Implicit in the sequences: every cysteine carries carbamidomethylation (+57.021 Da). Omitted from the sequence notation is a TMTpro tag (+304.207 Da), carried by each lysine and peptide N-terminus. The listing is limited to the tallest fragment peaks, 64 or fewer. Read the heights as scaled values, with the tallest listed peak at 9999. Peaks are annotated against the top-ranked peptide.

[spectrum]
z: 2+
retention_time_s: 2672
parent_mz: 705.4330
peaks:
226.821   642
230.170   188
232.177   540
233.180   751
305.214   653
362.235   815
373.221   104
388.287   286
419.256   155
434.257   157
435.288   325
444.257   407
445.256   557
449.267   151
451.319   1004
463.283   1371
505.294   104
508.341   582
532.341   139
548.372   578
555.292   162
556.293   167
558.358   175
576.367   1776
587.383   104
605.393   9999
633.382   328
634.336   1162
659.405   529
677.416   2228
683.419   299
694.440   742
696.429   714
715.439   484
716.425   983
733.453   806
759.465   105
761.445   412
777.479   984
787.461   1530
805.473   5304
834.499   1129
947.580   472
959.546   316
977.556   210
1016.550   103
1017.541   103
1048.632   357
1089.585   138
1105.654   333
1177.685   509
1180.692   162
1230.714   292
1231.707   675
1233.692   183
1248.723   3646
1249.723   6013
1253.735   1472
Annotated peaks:
605.393: y3
805.473: b5
677.416: b4
576.367: b3
787.461: b5-H2O
463.283: b2
834.499: y5
451.319: y1
777.479: a5
716.425: y4-NH3
362.235: b1
733.453: y4
696.429: precursor-H2O++
305.214: whole tag
508.341: y2
548.372: a3
659.405: b4-H2O
715.439: y4-H2O
947.580: y6
1048.632: y7
435.288: a2
959.546: b7
558.358: b3-H2O
587.383: y3-H2O
ID: GTLTQPGK (confidence 0.99)
Modifications: only the fixed ones
Elemental formula: C50[13C]14H110N12[15N]4O18
Precursor error: -1.5 ppm
Precursor neutral mass: 1408.851 Da
Order taken from the database: none

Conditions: Digestion enzyme: trypsin. Instrument = Orbitrap Fusion Lumos.